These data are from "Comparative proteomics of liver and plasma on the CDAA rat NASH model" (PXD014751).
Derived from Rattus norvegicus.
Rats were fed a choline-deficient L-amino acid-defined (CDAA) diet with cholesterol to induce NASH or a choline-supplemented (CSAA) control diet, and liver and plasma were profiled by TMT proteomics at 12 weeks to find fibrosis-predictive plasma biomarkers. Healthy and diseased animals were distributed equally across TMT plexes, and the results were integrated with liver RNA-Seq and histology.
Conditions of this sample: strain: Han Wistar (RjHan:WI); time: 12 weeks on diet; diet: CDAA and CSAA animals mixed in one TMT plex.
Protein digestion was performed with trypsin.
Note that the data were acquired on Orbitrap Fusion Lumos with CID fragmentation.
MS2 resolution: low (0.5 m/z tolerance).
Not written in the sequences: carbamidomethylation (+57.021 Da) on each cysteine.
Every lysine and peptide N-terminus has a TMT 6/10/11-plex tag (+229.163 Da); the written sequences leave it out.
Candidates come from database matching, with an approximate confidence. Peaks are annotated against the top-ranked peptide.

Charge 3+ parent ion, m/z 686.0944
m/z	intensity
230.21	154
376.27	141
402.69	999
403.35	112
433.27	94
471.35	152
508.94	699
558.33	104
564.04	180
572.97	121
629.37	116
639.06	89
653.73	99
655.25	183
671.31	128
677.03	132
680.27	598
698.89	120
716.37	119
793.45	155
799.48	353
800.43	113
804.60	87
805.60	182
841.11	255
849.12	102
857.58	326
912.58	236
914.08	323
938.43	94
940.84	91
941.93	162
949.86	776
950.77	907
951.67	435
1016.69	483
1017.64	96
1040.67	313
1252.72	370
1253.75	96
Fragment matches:
376.27  y1
804.60  y3
1016.69  y5
508.94  y5 2+
572.97  y6 2+
629.37  y7 2+
793.45  y10 2+
857.58  y11 2+
471.35  b2
558.33  b3
671.31  b4
799.48  b5
912.58  b6
1040.67  b7
1252.72  b9
805.60  b10 2+
841.11  b11 2+
564.04  y6-H2O 2+
680.27  prec-H2O 3+
800.43  b5 13C
1017.64  y5 13C
1253.75  b9 13C
Potential peptides:
- LQSLQLQPDKAK (99%)
PTMs: only the fixed ones | Elemental formula: C84[13C]12H165N20[15N]3O25 | Theoretical neutral mass: 2055.2661 Da | Precursor mass error: -2.3 ppm | Matched intensity: 52% | Bonds covered: 10 of 11 | Neutral mass: 2055.261 Da | Residues whose order the peaks leave open: P8-D9